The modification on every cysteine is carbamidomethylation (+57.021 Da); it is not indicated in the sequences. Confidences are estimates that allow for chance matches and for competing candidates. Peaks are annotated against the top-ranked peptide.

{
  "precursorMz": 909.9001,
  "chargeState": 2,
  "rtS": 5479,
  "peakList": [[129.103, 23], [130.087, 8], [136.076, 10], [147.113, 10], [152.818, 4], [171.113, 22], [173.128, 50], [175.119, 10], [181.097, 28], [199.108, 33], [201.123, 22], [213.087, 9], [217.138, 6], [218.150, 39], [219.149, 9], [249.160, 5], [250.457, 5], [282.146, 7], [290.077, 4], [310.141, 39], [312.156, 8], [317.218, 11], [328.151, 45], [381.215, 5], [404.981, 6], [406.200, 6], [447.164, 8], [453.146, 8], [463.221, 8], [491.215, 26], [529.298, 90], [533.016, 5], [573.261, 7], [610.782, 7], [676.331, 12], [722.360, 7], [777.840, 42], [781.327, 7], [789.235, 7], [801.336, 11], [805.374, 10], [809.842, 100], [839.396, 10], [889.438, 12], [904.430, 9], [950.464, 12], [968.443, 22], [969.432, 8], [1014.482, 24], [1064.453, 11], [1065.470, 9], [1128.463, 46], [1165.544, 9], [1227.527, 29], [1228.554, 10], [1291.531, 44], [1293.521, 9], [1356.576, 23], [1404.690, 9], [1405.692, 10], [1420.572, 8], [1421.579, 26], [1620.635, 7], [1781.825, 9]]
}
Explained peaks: 147.113 = y1 +K, 218.150 = y2 +A, 317.218 = y3 +V, 529.298 = y5 +PD, 676.331 = y6 +M[Oxidation], 839.396 = y7 +Y, 968.443 = y8 +E, 1128.463 = y9 +C, 1291.531 = y10 +Y, 1420.572 = y11 +E, 809.842 = y13^2 +PT, 201.123 = b2 +SL, 129.103 = y1-18, 130.087 = y1-17, 1227.527 = y10-64, 1356.576 = y11-64, 777.840 = y13-64^2, 801.336 = y13-17^2, 381.215 = b4-18, 173.128 = a2, 171.113 = int. VA, 181.097 = int. PT-18, 199.108 = int. PT, 213.087 = int. PD, 310.141 = int. PTE-18, 312.156 = int. PDV, 328.151 = int. PTE, 453.146 = int. EYC, 491.215 = int. PTEY, 136.076 = imm(Y)
Interpretation: SLPTEYCEYM[Oxidation]PDVAK (confidence 99%)
Modified residues: oxidation on M10 | Share of listed intensity explained: 74% | Bonds covered: 11 of 14 | Source protein: Density-regulated protein (DENR, O43583) | Protein positions: 38-52 | Protein's organism: Homo sapiens | Measured neutral mass: 1817.786 Da | Residues whose order the peaks leave open: S1-L2, P3-T4, P11-D12

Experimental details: Sample from Homo sapiens. Fragmentation type: HCD.